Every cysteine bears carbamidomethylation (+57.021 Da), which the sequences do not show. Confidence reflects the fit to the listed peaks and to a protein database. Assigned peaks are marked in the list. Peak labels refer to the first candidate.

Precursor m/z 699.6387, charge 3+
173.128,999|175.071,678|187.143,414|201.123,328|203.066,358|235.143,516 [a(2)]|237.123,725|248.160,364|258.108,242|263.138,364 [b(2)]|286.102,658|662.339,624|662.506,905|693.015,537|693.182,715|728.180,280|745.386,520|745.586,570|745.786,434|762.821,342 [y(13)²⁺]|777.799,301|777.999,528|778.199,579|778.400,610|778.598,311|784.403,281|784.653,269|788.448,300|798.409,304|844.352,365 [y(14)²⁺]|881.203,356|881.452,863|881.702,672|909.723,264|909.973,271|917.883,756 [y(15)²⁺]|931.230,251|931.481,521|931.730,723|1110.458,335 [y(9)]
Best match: VYFYGDEISFSCHETSR
Confidence: probable, 90%
Molecular formula: C93H129N23O31S
Theoretical neutral mass: 2095.8946 Da
Error: -0.1 ppm
Neutral mass: 2095.894 Da
Cleavage: one end was not made by the enzyme
Stretches of unproven order: V1-Y2, G5-I8, S9-R17

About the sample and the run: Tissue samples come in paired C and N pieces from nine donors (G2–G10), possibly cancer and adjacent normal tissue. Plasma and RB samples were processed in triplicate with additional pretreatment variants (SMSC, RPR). Proteins digested either in solution (ISD) or by protein aggregation capture (PAC); optional plasma pretreatments coded SMSC and RPR; LC-MS/MS proteomics. Experimental condition: material: plasma. The proteins underwent trypsin digestion. Note that fragmentation was by HCD.